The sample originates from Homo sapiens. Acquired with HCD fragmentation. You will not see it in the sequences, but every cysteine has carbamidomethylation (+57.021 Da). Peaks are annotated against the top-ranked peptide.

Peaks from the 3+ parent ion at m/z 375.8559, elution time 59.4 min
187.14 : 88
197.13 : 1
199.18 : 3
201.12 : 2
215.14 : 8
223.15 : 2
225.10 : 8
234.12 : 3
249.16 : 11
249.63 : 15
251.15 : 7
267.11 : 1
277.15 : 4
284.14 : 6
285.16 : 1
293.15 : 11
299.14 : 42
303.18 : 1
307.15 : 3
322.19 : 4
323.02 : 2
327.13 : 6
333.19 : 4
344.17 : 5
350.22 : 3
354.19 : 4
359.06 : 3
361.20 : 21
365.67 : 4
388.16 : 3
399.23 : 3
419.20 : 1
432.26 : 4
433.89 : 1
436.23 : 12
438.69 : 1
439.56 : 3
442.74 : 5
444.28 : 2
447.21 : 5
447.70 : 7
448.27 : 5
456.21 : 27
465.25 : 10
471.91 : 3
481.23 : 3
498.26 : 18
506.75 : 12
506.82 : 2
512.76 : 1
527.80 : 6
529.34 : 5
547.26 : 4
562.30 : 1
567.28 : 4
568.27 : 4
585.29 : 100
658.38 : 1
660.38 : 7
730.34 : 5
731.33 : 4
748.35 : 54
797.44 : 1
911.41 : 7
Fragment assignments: 187.14 [a2] | 197.13 [b2-H2O] | 215.14 [b2] | 225.10 [int(SH)] | 249.16 [int(LY-CO)] | 249.63 [y3++] | 277.15 [int(LY)] | 284.14 [y4-H2O++] | 293.15 [y4++] | 299.14 [int(YY-CO)] | 327.13 [int(YY)] | 344.17 [y2-NH3] | 361.20 [y2] | 365.67 [y5-H2O++] | 388.16 [int(YSH)] | 447.21 [y6-H2O++] | 447.70 [y6-NH3++] | 456.21 [y6++] | 481.23 [y3-NH3] | 498.26 [y3] | 512.76 [y7++] | 567.28 [y4-H2O] | 568.27 [y4-NH3] | 585.29 [y4] | 730.34 [y5-H2O] | 731.33 [y5-NH3] | 748.35 [y5] | 911.41 [y6]
Proposed sequence: TLYYSHWR
How sure: 99%
Modifications: none
Chemical formula: C54H72N14O13
Error: +4.9 ppm
Matched intensity: 78%
Bond coverage: 6 of 7
Source protein: Nucleolar complex protein 2 homolog (NOC2L, Q9Y3T9)
Protein's organism: Homo sapiens
Neutral mass: 1124.546 Da
Residues whose order the peaks leave open: W7-R8